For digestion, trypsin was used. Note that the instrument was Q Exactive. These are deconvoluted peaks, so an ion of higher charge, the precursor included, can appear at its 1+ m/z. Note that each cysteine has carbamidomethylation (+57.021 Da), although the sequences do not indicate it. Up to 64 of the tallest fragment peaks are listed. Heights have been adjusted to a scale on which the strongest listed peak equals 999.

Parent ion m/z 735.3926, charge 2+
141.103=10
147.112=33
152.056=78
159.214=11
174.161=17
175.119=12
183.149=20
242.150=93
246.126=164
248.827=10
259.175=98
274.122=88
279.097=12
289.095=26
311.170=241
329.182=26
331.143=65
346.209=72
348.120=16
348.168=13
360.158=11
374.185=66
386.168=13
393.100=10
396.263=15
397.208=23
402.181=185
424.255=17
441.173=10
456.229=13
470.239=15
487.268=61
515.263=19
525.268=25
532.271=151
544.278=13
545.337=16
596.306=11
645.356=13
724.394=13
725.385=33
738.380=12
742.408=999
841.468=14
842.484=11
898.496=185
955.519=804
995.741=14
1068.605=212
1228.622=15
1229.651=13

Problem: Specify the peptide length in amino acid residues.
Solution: 15 residues in total.

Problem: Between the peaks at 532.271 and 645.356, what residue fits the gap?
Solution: The difference is 113.085, which corresponds to leucine or isoleucine (L/I), residue mass 113.084.

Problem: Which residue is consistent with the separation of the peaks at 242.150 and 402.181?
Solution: It works out to 160.031, which fits cysteine (C) with carbamidomethylation (residue mass 160.031).

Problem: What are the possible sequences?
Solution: AGLCIGGVPIGEQAK
Certainty: confident, 99%

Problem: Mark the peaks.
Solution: 147.11: y1, 346.21: y3, 532.27: y5, 645.36: y6, 742.41: y7, 898.50: y9, 955.52: y10, 1068.61: y11, 1228.62: y12, 242.15: b3, 402.18: b4, 515.26: b5, 329.18: y3-NH3, 724.39: y7-H2O, 725.39: y7-NH3, 374.19: a4, 487.27: a5, 246.13: int(LC-CO), 274.12: int(LC), 311.17: int(GGVP), 331.14: int(GLC), 386.17: int(GEQA), 397.21: int(PIGE), 525.27: int(PIGEQ), 596.31: int(PIGEQA)

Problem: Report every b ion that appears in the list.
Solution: b3, b4 and b5.

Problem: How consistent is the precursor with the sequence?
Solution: The computed m/z is 735.3927; the error is therefore -0.1 ppm.

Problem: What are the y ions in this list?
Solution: y1, y3, y5, y6, y7, y9, y10, y11 and y12.

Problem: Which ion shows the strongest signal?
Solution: m/z: 742.408 | Ion: y7 | Description: the last 7 residues (PIGEQAK), charge 1+